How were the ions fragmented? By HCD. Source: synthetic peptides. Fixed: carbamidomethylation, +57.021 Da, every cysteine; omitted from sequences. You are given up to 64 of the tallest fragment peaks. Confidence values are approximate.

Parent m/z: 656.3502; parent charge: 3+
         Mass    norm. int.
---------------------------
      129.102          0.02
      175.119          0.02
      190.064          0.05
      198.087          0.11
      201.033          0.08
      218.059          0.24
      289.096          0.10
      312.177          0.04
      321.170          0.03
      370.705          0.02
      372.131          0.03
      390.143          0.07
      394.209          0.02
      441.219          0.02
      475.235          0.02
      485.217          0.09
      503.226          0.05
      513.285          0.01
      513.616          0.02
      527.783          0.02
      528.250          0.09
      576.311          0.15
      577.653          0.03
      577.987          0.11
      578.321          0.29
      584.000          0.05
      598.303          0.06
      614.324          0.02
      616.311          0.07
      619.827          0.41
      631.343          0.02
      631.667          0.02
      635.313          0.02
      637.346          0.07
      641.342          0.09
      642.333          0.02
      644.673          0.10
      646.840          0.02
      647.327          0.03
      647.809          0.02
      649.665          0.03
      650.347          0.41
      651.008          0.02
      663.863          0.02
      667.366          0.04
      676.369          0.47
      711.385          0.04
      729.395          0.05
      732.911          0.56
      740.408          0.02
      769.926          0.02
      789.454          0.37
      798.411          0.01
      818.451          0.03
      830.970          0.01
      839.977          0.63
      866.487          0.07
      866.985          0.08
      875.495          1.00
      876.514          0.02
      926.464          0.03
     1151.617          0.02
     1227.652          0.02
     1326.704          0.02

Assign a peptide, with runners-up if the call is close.
GCATLLLSPKGEVLSEHR [0.99]

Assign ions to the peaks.
875.495 → y16^2
839.977 → y15^2
732.911 → y13^2
676.369 → y12^2
619.827 → y11^2
650.347 → precursor-18^3
789.454 → y14^2
218.059 → b2
576.311 → y10^2
289.096 → b3
485.217 → b5-18
528.250 → y4
641.342 → y5
866.985 → y16-17^2
637.346 → y17^3
616.311 → b6
390.143 → b4
866.487 → y16-18^2
598.303 → b6-18
503.226 → b5
729.395 → b7
190.064 → a2
584.000 → y16^3
711.385 → b7-18
312.177 → y2
667.366 → y12-18^2
926.464 → y8
372.131 → b4-18
321.170 → y5^2
1326.704 → b13
475.235 → a5
740.408 → y6
1151.617 → y10
370.705 → y6^2
663.863 → b13^2
175.119 → y1
527.783 → y9^2
614.324 → b12^2
441.219 → y3
830.970 → y15-18^2
798.411 → b8-18